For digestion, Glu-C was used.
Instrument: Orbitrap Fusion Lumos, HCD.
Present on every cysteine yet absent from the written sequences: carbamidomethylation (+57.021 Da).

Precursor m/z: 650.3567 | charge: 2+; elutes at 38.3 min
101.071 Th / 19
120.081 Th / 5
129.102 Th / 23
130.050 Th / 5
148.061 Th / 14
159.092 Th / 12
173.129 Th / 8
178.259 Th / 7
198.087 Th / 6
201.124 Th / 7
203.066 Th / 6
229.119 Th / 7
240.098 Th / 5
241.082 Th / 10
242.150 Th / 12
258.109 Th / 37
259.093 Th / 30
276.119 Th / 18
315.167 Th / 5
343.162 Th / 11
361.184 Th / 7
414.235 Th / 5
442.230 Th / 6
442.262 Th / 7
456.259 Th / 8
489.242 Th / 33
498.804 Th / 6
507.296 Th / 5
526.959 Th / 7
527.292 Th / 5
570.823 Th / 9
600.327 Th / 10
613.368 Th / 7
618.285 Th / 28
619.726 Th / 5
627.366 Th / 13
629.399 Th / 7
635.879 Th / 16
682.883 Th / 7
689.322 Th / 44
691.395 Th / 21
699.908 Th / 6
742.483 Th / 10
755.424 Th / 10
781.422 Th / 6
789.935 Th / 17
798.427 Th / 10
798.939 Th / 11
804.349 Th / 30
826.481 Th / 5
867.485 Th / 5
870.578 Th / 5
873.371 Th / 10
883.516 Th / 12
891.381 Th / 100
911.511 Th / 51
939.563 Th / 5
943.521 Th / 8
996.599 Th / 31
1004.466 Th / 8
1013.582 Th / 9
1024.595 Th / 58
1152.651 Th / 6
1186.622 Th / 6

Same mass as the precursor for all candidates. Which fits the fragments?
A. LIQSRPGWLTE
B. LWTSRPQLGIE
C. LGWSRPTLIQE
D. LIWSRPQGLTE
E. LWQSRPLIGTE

Answer: C (LGWSRPTLIQE). Number of matched b and y ions: 4 for A, 3 for B, 10 for C, 3 for D and 3 for E.

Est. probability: 99%
Annotation: y1 (148.061), y2 (276.119), y8 (943.521), y10 (1186.622), b5 (600.327), b7 (798.427), b8 (911.511), b8(2+) (456.259), b9 (1024.595), b10 (1152.651), y1-H2O (130.050), y2-H2O (258.109), y2-NH3 (259.093), a8 (883.516), a9 (996.599), Q immonium (101.071), W immonium (159.092)